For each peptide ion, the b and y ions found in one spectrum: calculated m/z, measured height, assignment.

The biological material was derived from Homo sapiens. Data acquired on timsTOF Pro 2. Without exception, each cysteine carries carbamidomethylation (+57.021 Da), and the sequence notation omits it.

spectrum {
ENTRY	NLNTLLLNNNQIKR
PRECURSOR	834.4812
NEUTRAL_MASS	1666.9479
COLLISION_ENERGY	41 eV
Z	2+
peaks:
228.134 : 55 b2
303.214 : 68 y2
342.177 : 44 b3
416.298 : 43 y3
443.225 : 60 b4
544.357 : 28 y4
556.309 : 69 b5
658.399 : 26 y5
669.393 : 55 b6
772.442 : 51 y6
782.477 : 25 b7
886.485 : 100 y7
999.569 : 89 y8
1010.563 : 25 b9
1112.653 : 25 y9
1124.606 : 14 b10
1225.738 : 15 y10
1252.664 : 60 b11
1326.785 : 30 y11
1440.828 : 12 y12
}

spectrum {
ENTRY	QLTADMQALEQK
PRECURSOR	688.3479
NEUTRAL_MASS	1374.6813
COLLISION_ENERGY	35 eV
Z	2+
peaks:
517.298 : 56 y4
588.335 : 100 y5
847.434 : 98 y7
962.461 : 28 y8
1134.546 : 65 y10
}

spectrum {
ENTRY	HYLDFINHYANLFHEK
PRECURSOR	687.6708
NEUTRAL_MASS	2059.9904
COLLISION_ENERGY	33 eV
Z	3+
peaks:
276.155 : 29 y2
301.130 : 53 b2
395.200 : 25 b6^2
413.214 : 79 y3
414.214 : 46 b3
520.751 : 41 b8^2
529.241 : 19 b4
560.283 : 25 y4
579.788 : 74 y9^2
602.283 : 44 b9^2
636.810 : 39 y10^2
637.801 : 22 b10^2
673.367 : 12 y5
676.309 : 53 b5
693.352 : 10 y11^2
694.823 : 14 b11^2
751.365 : 19 b12^2
766.886 : 52 y12^2
787.410 : 25 y6
789.393 : 64 b6
824.399 : 100 y13^2
824.899 : 63 b13^2
858.447 : 78 y7
880.941 : 31 y14^2
903.436 : 34 b7
957.950 : 53 b15^2
962.473 : 51 y15^2
1021.510 : 21 y8
1158.569 : 11 y9
1272.612 : 71 y10
1274.595 : 36 b10
1388.638 : 22 b11
}

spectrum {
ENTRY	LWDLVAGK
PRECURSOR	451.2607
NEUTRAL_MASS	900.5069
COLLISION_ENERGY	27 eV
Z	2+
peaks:
275.171 : 35 y3
300.171 : 28 b2
374.240 : 57 y4
415.198 : 100 b3
487.324 : 54 y5
602.351 : 52 y6
788.430 : 51 y7
}

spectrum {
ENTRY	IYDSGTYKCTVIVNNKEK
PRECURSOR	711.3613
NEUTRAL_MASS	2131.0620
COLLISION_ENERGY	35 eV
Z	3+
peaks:
392.182 : 56 b3
404.250 : 59 y3
479.214 : 86 b4
602.821 : 57 y10^2
632.336 : 41 y5
731.405 : 59 y6
844.489 : 43 y7
870.951 : 61 y15^2
928.441 : 100 b8
928.465 : 86 y16^2
928.964 : 73 b16^2
1009.996 : 66 y17^2
1044.605 : 34 y9
1189.519 : 53 b10
1204.635 : 39 y10
}

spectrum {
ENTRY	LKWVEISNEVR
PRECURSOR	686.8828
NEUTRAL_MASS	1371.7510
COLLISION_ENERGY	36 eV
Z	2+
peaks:
242.186 : 11 b2
274.187 : 24 y2
403.230 : 55 y3
428.266 : 100 b3
517.273 : 53 y4
527.334 : 24 b4
604.305 : 11 y5
656.377 : 14 b5
717.389 : 43 y6
846.432 : 57 y7
945.500 : 59 y8
1131.579 : 77 y9
1198.647 : 13 b10
}

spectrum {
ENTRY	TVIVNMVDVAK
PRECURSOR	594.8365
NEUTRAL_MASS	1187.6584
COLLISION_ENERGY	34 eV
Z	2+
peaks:
314.207 : 9 b3
317.218 : 36 y3
413.276 : 10 b4
432.245 : 38 y4
531.314 : 36 y5
658.359 : 38 b6
662.354 : 46 y6
776.397 : 100 y7
875.466 : 51 y8
971.523 : 32 b9
988.550 : 37 y9
}

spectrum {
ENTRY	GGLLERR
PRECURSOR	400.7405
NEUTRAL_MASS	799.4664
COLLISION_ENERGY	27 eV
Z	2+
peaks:
228.134 : 56 b3
331.220 : 67 y2
341.218 : 24 b4
460.263 : 100 y3
470.261 : 10 b5
573.347 : 55 y4
626.362 : 30 b6
}